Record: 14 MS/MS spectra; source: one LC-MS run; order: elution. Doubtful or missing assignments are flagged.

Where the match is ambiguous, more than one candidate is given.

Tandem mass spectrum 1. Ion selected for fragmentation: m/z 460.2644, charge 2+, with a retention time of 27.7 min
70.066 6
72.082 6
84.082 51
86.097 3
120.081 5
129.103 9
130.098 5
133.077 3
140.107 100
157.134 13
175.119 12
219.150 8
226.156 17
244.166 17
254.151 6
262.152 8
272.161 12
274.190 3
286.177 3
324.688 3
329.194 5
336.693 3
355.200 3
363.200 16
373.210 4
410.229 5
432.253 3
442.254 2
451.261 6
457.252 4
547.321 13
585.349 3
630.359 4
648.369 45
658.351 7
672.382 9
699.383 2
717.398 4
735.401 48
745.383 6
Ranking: {"K(prop)STK(prop)TSR": "probable, 85%"}
Monoisotopic mass: 918.5134 Da
Intensity explained: 45%
Backbone bonds with an ion: 6 of 6
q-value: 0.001
From protein: Core histone macro-H2A.1 (MACROH2A1, O75367)
Interpreted peaks:
y1 +R	175.119
y2 +S	262.152
y3 +T	363.200
y4 +K(prop)	547.321
y5 +T	648.369
y5²⁺	324.688
y6 +S	735.401
b2 +K(prop)S	272.161
b3 +T	373.210
y5-H2O	630.359
y6-H2O	717.398
b2-H2O	254.151
b3-H2O	355.200
a1	157.134
a2	244.166
parent-H2O²⁺	451.261
int. TK(prop)	286.177

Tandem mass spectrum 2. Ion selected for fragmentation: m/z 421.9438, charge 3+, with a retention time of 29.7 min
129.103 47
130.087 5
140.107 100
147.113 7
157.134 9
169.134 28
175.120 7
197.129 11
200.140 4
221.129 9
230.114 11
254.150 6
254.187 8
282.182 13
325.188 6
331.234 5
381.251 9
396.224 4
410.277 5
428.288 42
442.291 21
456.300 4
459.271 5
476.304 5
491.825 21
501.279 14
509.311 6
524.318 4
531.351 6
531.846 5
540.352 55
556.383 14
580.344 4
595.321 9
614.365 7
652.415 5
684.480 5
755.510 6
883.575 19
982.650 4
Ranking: {"K(prop)PVGAAKKPK(prop)K": "likely, 70%", "(prop)-KPVGAAKKPK(prop)K": "unlikely, 15%"}
From protein: Histone H1.2 (H1-2, P16403)
Interpreted peaks for the leading candidate:
y1 +K	147.113
y2 +K(prop)	331.234
y3 +P	428.288
y4 +K	556.383
y5 +K	684.480
y6 +A	755.510
y8 +GA	883.575
y8²⁺	442.291
y9 +V	982.650
y9²⁺	491.825
y10²⁺ +P	540.352
b2 +K(prop)P	282.182
b3 +V	381.251
b5 +GA	509.311
b6 +A	580.344
y1-H2O	129.103
y1-NH3	130.087
y3-H2O	410.277
a1	157.134
a2	254.187
int. PV-CO	169.134
int. PV	197.129
int. AK	200.140
int. PVG	254.150
int. PVGA	325.188
int. PVGAA	396.224
int. PVGAAK	524.318

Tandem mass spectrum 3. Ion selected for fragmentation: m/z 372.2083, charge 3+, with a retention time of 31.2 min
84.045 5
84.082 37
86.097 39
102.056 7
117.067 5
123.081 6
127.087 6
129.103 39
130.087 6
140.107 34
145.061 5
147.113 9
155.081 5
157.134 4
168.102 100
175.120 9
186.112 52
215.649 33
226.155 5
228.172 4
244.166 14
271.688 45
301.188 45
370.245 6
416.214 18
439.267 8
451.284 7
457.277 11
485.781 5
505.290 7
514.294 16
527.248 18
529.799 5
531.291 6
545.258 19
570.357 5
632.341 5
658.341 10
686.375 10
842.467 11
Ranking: {"SGKK(prop)LEDGPK": "probable, 85%", "SGK(prop)KLEDGPK": "unlikely, 5%"}
Monoisotopic mass: 1113.6030 Da
Intensity explained: 51%
Backbone bonds with an ion: 9 of 9
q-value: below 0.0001
Interpreted peaks for the leading candidate:
y1 +K	147.113
y2 +P	244.166
y3 +G	301.188
y4 +D	416.214
y5 +E	545.258
y6 +L	658.341
y7 +K(prop)	842.467
y8²⁺ +K	485.781
y9²⁺ +G	514.294
b2 +SG	145.061
b4 +KK(prop)	457.277
b5 +L	570.357
y1-H2O	129.103
y1-NH3	130.087
y2-H2O	226.155
y5-H2O	527.248
y9-H2O²⁺	505.290
b4-H2O	439.267
a2	117.067
int. GKK(prop)	370.245
imm E-H2O	84.045
imm K-NH3	84.082
imm L/I	86.097
imm E	102.056

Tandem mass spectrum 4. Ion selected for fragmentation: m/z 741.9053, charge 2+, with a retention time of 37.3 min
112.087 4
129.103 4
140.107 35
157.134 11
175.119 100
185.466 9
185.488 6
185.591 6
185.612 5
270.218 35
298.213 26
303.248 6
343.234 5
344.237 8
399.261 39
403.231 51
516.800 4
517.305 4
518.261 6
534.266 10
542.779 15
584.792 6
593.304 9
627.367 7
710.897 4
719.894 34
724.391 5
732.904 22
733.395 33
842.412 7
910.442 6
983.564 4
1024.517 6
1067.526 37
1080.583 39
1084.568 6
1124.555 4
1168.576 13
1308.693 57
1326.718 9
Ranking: {"K(prop)LTPQGQRDLDR": "possible, 40%"}
Interpreted peaks:
y1 +R	175.119
y3 +LD	403.231
y4 +D	518.261
y9²⁺	542.779
y10²⁺ +T	593.304
b2 +K(prop)L	298.213
b3 +T	399.261
b9	1080.583
b11 +LD	1308.693
y7-NH3	842.412
y9-NH3	1067.526
y9-NH3²⁺	534.266
y10-NH3	1168.576
y10-NH3²⁺	584.792
a1	157.134
a2	270.218
parent-H2O²⁺	732.904
parent-NH3²⁺	733.395
imm R-NH3	112.087

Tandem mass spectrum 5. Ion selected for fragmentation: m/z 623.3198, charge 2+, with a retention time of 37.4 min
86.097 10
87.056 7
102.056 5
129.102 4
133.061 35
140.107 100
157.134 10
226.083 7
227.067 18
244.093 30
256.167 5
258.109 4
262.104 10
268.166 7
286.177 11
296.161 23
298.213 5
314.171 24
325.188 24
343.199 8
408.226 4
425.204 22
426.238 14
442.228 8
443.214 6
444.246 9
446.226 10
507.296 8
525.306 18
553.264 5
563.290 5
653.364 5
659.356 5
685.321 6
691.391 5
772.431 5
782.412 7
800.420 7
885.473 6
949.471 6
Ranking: {"GTK(prop)TVQEK(prop)EN": "probable, 90%"}
Monoisotopic mass: 1244.6248 Da
Intensity explained: 45%
Backbone bonds with an ion: 5 of 9
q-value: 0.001
From protein: Large ribosomal subunit protein uL2 (RPL8, P62917)
Interpreted peaks:
y1 +N	133.061
y2 +E	262.104
y3 +K(prop)	446.226
b3 +GTK(prop)	343.199
b4 +T	444.246
b7 +VQE	800.420
y2-H2O	244.093
y5-H2O	685.321
b3-H2O	325.188
b4-H2O	426.238
b5-H2O	525.306
b6-H2O	653.364
b7-H2O	782.412
int. EK(prop)E-H2O	425.204
int. QEK(prop)	442.228
int. EK(prop)E	443.214
imm N	87.056
imm E	102.056

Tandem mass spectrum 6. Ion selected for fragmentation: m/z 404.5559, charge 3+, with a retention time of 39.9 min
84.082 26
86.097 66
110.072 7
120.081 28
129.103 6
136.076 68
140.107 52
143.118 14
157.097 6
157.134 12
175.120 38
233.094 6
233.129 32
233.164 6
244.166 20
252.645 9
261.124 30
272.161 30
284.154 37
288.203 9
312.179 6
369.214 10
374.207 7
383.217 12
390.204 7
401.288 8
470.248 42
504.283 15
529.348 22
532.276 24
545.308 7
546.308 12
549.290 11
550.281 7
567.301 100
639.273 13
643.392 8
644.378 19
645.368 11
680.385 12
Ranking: {"K(prop)SPYLPSAHR": "likely, 70%", "(prop)-KSPYLPSAHR": "unlikely, 15%"}
Interpreted peaks for the leading candidate:
y1 +R	175.120
y2 +H	312.179
y3 +A	383.217
y4 +S	470.248
y5 +P	567.301
y5²⁺	284.154
y6 +L	680.385
b2 +K(prop)S	272.161
b3 +P	369.214
b4 +Y	532.276
b5 +L	645.368
y5-H2O	549.290
a1	157.134
a2	244.166
a4	504.283
int. PY-CO	233.129
int. PY	261.124
int. PYL	374.207
imm L/I	86.097
imm H	110.072
imm Y	136.076

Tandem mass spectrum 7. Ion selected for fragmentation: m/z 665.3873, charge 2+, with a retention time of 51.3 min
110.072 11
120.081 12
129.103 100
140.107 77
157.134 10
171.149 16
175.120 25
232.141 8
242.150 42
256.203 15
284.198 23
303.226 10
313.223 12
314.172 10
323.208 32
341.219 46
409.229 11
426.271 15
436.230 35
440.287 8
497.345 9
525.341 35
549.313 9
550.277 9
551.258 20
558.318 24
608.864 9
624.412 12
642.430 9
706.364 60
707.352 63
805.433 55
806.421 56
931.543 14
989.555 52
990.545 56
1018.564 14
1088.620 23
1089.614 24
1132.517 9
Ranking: {"GK(prop)VK(prop)VGVNGFGR": "likely, 70%"}
Interpreted peaks:
y1 +R	175.120
y2 +G	232.141
y4 +GF	436.230
y5 +N	550.277
y7 +GV	706.364
y8 +V	805.433
y9 +K(prop)	989.555
y10 +V	1088.620
b2 +GK(prop)	242.150
b3 +V	341.219
b4 +K(prop)	525.341
b5 +V	624.412
b3-H2O	323.208
a3	313.223
a4	497.345
int. K(prop)V-CO	256.203
int. K(prop)V	284.198
int. VK(prop)VG	440.287
imm F	120.081
y10 M+1	1089.614

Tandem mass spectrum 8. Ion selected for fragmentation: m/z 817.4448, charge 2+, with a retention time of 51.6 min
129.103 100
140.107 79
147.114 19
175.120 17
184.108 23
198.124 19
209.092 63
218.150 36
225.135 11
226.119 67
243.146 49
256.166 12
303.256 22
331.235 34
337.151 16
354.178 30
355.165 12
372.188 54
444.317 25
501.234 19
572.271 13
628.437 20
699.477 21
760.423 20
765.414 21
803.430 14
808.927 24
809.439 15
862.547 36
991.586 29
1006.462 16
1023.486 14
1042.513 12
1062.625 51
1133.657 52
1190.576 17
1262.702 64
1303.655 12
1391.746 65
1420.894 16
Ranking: {"NKEEAAEYAK(prop)LLAK": "probable, 90%"}
Monoisotopic mass: 1632.8723 Da
Intensity explained: 73%
Backbone bonds with an ion: 13 of 13
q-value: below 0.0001
From protein: Small ribosomal subunit protein eS6 (RPS6, P62753)
Interpreted peaks:
y1 +K	147.114
y2 +A	218.150
y3 +L	331.235
y4 +L	444.317
y5 +K(prop)	628.437
y6 +A	699.477
y7 +Y	862.547
y8 +E	991.586
y9 +A	1062.625
y10 +A	1133.657
y11 +E	1262.702
y12 +E	1391.746
y13²⁺ +K	760.423
b2 +NK	243.146
b3 +E	372.188
b4 +E	501.234
b5 +A	572.271
b9	1006.462
b10 +K(prop)	1190.576
b11 +L	1303.655
y1-H2O	129.103
b2-H2O	225.135
b2-NH3	226.119
b3-H2O	354.178
b3-NH3	355.165
parent-NH3²⁺	808.927
int. AK(prop)	256.166

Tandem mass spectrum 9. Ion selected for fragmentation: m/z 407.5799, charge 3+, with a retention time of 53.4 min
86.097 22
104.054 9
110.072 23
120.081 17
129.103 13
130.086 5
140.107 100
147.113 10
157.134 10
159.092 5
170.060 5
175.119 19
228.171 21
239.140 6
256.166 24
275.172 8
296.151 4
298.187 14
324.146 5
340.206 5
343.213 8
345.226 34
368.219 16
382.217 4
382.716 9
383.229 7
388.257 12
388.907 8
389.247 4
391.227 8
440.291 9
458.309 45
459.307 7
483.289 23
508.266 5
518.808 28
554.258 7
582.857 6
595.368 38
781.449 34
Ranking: {"K(prop)AK(prop)WHLGIR": "possible, 55%", "(prop)-KAK(prop)WHLGIR": "unlikely, 30%"}
Interpreted peaks for the leading candidate:
y1 +R	175.119
y3 +GI	345.226
y4 +L	458.309
y5 +H	595.368
y5²⁺	298.187
y6 +W	781.449
y6²⁺	391.227
y7²⁺ +K(prop)	483.289
y8²⁺ +A	518.808
b2 +K(prop)A	256.166
b3 +K(prop)	440.291
b5²⁺ +WH	382.217
y6-NH3²⁺	382.716
b2-NH3	239.140
a1	157.134
a2	228.171
int. WH-CO	296.151
int. WH	324.146
int. K(prop)WH	508.266
imm L/I	86.097
imm H	110.072
imm W	159.092

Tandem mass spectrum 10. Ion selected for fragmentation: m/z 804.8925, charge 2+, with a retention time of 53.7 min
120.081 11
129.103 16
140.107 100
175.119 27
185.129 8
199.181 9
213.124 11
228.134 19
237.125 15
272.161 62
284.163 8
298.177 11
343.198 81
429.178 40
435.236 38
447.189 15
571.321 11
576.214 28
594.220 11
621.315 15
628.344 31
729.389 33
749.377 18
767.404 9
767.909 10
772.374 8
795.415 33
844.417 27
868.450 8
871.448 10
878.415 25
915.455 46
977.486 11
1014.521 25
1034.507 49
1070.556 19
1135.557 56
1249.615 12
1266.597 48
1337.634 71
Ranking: {"SK(prop)AMTGVEQWPYR": "probable, 90%"}
Monoisotopic mass: 1607.7766 Da
Intensity explained: 46%
Backbone bonds with an ion: 10 of 12
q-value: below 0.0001
From protein: T-complex protein 1 subunit gamma (CCT3, P49368)
Interpreted peaks:
y1 +R	175.119
y3 +PY	435.236
y4 +W	621.315
y5 +Q	749.377
y6 +E	878.415
y7 +V	977.486
y8 +G	1034.507
y9 +T	1135.557
y10 +M	1266.597
y11 +A	1337.634
b2 +SK(prop)	272.161
b3 +A	343.198

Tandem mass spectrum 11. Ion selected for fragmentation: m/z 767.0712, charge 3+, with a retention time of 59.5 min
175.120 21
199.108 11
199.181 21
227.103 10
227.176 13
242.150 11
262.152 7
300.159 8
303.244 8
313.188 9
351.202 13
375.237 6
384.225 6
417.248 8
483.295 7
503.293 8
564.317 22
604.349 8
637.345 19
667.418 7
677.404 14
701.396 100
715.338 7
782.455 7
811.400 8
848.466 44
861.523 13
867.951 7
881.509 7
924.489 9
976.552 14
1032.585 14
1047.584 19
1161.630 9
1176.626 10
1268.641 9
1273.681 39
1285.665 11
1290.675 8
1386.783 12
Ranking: {"IIAEGANGPTTPEADK(prop)IFLER selected as M+1": "probable, 90%"}
Monoisotopic mass: 2297.1903 Da
Intensity explained: 44%
Backbone bonds with an ion: 11 of 20
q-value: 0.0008
Interpreted peaks:
y1 +R	175.120
y3 +LE	417.248
y4 +F	564.317
y5 +I	677.404
y6 +K(prop)	861.523
y7 +D	976.552
y8 +A	1047.584
y9 +E	1176.626
y10 +P	1273.681
y10²⁺	637.345
b2 +II	227.176
b10	924.489
b17²⁺	867.951
a2	199.181
int. PT	199.108
int. PE	227.103
int. DK(prop)	300.159

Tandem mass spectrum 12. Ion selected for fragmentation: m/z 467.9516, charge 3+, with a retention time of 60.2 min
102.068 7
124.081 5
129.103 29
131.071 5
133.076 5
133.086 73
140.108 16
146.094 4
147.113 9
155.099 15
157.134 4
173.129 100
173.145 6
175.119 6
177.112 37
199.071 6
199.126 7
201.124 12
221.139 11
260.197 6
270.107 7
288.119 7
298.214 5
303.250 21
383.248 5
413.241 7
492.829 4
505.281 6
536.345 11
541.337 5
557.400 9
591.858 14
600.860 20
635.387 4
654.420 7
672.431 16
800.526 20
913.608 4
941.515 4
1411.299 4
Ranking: {"SLESALKDLK(prop)IK selected as M+1": "probable, 90%"}
Monoisotopic mass: 1399.8286 Da
Intensity explained: 54%
Backbone bonds with an ion: 9 of 11
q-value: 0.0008
From protein: Actin-related protein 2/3 complex subunit 1B (ARPC1B, O15143)
Interpreted peaks:
y1 +K	147.113
y2 +I	260.197
y4 +LK(prop)	557.400
y5 +D	672.431
y6 +K	800.526
y7 +L	913.608
y8²⁺ +A	492.829
y9²⁺ +S	536.345
y10²⁺ +E	600.860
b2 +SL	201.124
y1-H2O	129.103
y5-H2O	654.420
y10-H2O²⁺	591.858
a2	173.129
int. ESA-H2O	270.107
int. ESA	288.119
int. LK(prop)	298.214
int. DLK(prop)	413.241
int. KDLK(prop)	541.337

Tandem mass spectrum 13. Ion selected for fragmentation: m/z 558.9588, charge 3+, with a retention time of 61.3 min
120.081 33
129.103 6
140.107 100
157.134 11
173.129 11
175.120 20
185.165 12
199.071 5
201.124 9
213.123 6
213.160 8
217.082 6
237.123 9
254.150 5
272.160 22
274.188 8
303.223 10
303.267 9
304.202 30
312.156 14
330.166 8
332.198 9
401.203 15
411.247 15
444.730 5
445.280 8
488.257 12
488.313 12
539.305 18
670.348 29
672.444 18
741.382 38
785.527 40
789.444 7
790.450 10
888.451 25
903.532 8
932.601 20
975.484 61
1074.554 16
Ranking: {"SK(prop)ESLVSFAMQHVR": "probable, 90%"}
Monoisotopic mass: 1673.8559 Da
Intensity explained: 54%
Backbone bonds with an ion: 11 of 13
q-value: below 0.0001
From protein: DnaJ homolog subfamily C member 10 (DNAJC10, Q8IXB1)
Interpreted peaks:
y1 +R	175.120
y2 +V	274.188
y3 +H	411.247
y4 +Q	539.305
y5 +M	670.348
y6 +A	741.382
y7 +F	888.451
y7²⁺	444.730
y8 +S	975.484
y9 +V	1074.554
b2 +SK(prop)	272.160
b3 +E	401.203
b2-H2O	254.150
int. SL-CO	173.129
int. LV-CO	185.165
int. ES-H2O	199.071
int. SL	201.124
int. LV	213.160
int. ES	217.082
int. ESL-H2O	312.156
int. ESL	330.166
imm F	120.081

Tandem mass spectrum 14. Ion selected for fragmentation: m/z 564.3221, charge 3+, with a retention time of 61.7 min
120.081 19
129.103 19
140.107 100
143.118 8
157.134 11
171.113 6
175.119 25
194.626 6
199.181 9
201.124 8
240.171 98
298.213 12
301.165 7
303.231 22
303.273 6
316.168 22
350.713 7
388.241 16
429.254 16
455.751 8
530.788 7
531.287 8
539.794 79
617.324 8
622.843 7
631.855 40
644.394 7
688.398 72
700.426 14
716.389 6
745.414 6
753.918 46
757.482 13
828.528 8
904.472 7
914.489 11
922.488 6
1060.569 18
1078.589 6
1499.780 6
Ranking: {"K(prop)MLK(prop)PAFIFDGRR": "probable, 90%"}
Monoisotopic mass: 1689.9389 Da
Intensity explained: 52%
Backbone bonds with an ion: 7 of 12
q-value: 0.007
From protein: UDP-glucose 6-dehydrogenase (UGDH, O60701)
Interpreted peaks:
y1 +R	175.119
y3 +GR	388.241
y3²⁺	194.626
y7²⁺	455.751
y9 +PA	1078.589
y9²⁺	539.794
y10²⁺ +K(prop)	631.855
y11²⁺ +L	688.398
y12²⁺ +M	753.918
b2 +K(prop)M	316.168
b3 +L	429.254
y6-H2O	745.414
y9-H2O	1060.569
y9-H2O²⁺	530.788
a1	157.134
int. LK(prop)	298.213
imm F	120.081
y9-H2O²⁺ M+1	531.287

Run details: Organism of origin: Homo sapiens. The study asks how pediatric glioma histone H3.3 mutations (K27M, G34R, G34V) affect histone modifications alongside aberrant DNA repair. U2OS cells expressing SNAP-tagged wild-type or mutant H3.3 were extracted, and histone bands were profiled for post-translational modifications by label-free LC-MS/MS, with solvent blanks included. Experimental condition: strain: U2OS; material: cells (histone gel bands from total extract). Enzyme: trypsin. Fragmentation was carried out by HCD, with Q Exactive HF as the instrument.